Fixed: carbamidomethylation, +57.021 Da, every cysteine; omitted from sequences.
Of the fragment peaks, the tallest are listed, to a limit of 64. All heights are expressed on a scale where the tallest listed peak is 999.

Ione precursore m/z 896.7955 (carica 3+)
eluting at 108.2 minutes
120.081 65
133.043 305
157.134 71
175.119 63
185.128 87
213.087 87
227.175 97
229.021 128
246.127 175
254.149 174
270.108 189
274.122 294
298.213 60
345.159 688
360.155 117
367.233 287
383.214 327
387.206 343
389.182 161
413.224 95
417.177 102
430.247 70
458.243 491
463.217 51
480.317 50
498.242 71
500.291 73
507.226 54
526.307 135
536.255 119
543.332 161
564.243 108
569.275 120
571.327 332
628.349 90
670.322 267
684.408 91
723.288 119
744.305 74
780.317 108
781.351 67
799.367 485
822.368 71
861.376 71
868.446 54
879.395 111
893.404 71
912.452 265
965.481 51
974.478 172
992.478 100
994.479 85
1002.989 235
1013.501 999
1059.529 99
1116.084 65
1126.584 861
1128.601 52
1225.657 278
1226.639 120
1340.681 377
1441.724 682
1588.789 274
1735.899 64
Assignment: ALCLLLGPDFFTDVITIETADHAR (0.99)
Mods: only the fixed ones; Theoretical neutral mass: 2687.3629 Da; Matched intensity: 79%; Bonds covered: 19 of 23; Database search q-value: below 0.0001
Fragment assignments:
120.081 65 imm F
133.043 305 imm C(cam)
157.134 71 a2
175.119 63 y1
185.128 87 b2
213.087 87 int(PD)
227.175 97 int(LL)
229.021 128 ?
246.127 175 int(LC-CO)
254.149 174 ?
270.108 189 int(GPD)
274.122 294 int(LC)
298.213 60 ?
345.159 688 b3
360.155 117 int(PDF)
367.233 287 ?
383.214 327 y3
387.206 343 int(LCL)
389.182 161 ?
413.224 95 ?
417.177 102 int(GPDF)
430.247 70 a4
458.243 491 b4
463.217 51 int(FTDV)
480.317 50 ?
498.242 71 y4
500.291 73 int(LCLL)
507.226 54 int(PDFF)
526.307 135 ?
536.255 119 ?
543.332 161 a5
564.243 108 ?
569.275 120 y5
571.327 332 b5
628.349 90 ?
670.322 267 y6
684.408 91 b6
723.288 119 ?
744.305 74 ?
780.317 108 ?
781.351 67 y7-H2O
799.367 485 y7
822.368 71 ?
861.376 71 ?
868.446 54 ?
879.395 111 ?
893.404 71 ?
912.452 265 y8
965.481 51 ?
974.478 172 y17++
992.478 100 ?
994.479 85 y18-NH3++
1002.989 235 y18++
1013.501 999 y9
1059.529 99 y19++
1116.084 65 ?
1126.584 861 y10
1128.601 52 ?
1225.657 278 y11
1226.639 120 ?
1340.681 377 y12
1441.724 682 y13
1588.789 274 y14
1735.899 64 ?

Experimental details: Species: Homo sapiens. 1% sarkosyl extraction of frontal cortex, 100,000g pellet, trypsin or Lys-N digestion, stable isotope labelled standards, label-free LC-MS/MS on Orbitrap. Sample conditions: material: frontal cortex; clinical group: Alzheimer's disease. Enzymatic digestion was performed using trypsin. Fragmentation by HCD; spectra measured on Orbitrap Eclipse.